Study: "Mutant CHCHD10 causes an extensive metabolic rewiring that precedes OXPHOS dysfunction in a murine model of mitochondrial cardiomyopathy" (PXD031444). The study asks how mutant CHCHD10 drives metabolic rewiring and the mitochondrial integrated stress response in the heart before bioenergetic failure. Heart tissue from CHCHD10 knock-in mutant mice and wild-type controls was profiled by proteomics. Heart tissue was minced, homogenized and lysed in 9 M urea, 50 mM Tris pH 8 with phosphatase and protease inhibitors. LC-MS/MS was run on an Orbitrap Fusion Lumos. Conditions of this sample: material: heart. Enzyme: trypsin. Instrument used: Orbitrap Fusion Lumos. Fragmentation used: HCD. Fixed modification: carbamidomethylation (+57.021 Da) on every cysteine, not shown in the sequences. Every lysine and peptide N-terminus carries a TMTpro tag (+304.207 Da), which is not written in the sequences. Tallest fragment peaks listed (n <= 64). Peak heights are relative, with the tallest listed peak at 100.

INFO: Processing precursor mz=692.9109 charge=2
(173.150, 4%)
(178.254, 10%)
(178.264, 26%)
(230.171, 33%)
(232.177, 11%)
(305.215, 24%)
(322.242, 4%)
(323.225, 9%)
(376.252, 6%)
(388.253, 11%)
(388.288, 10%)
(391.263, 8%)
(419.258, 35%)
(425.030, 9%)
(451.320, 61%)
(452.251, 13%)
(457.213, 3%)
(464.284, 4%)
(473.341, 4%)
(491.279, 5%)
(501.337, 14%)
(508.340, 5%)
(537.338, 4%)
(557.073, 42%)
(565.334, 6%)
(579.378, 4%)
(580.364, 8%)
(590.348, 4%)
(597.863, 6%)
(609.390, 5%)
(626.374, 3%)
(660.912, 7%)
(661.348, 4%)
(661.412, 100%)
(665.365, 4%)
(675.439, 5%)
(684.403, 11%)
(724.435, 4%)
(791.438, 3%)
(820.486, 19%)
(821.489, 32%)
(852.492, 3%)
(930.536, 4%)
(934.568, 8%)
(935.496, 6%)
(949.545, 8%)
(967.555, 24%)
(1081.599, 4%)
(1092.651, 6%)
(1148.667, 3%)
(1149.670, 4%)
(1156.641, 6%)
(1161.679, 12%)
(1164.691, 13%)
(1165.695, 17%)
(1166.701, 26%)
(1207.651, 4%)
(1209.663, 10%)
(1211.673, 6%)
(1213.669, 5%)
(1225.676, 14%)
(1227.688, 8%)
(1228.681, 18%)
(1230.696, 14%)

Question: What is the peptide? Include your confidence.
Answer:
1) M[+15.9949]LPNTGK 95%

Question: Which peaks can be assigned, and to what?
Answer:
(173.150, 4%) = ?
(178.254, 10%) = ?
(178.264, 26%) = ?
(230.171, 33%) = ?
(232.177, 11%) = ?
(305.215, 24%) = tag ion
(322.242, 4%) = ?
(323.225, 9%) = ?
(376.252, 6%) = ?
(388.253, 11%) = ?
(388.288, 10%) = ?
(391.263, 8%) = ?
(419.258, 35%) = ?
(425.030, 9%) = ?
(451.320, 61%) = y1
(452.251, 13%) = b1
(457.213, 3%) = ?
(464.284, 4%) = ?
(473.341, 4%) = ?
(491.279, 5%) = ?
(501.337, 14%) = b2-CH4SO
(508.340, 5%) = y2
(537.338, 4%) = a2
(557.073, 42%) = ?
(565.334, 6%) = b2
(579.378, 4%) = ?
(580.364, 8%) = ?
(590.348, 4%) = ?
(597.863, 6%) = ?
(609.390, 5%) = y3
(626.374, 3%) = ?
(660.912, 7%) = prec-CH4SO++
(661.348, 4%) = ?
(661.412, 100%) = ?
(665.365, 4%) = ?
(675.439, 5%) = ?
(684.403, 11%) = prec-NH3++
(724.435, 4%) = ?
(791.438, 3%) = ?
(820.486, 19%) = y5
(821.489, 32%) = ?
(852.492, 3%) = ?
(930.536, 4%) = ?
(934.568, 8%) = ?
(935.496, 6%) = ?
(949.545, 8%) = ?
(967.555, 24%) = ?
(1081.599, 4%) = ?
(1092.651, 6%) = ?
(1148.667, 3%) = ?
(1149.670, 4%) = ?
(1156.641, 6%) = ?
(1161.679, 12%) = ?
(1164.691, 13%) = ?
(1165.695, 17%) = ?
(1166.701, 26%) = ?
(1207.651, 4%) = ?
(1209.663, 10%) = ?
(1211.673, 6%) = ?
(1213.669, 5%) = ?
(1225.676, 14%) = ?
(1227.688, 8%) = ?
(1228.681, 18%) = ?
(1230.696, 14%) = ?

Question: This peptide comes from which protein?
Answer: Hydroxysteroid dehydrogenase-like protein 2 (Hsdl2, Q2TPA8), residues 1 to 7; number of other genes with the same peptide: 1.

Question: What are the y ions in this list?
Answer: y1, y2, y3 and y5.

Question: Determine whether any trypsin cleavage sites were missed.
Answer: No missed cleavages.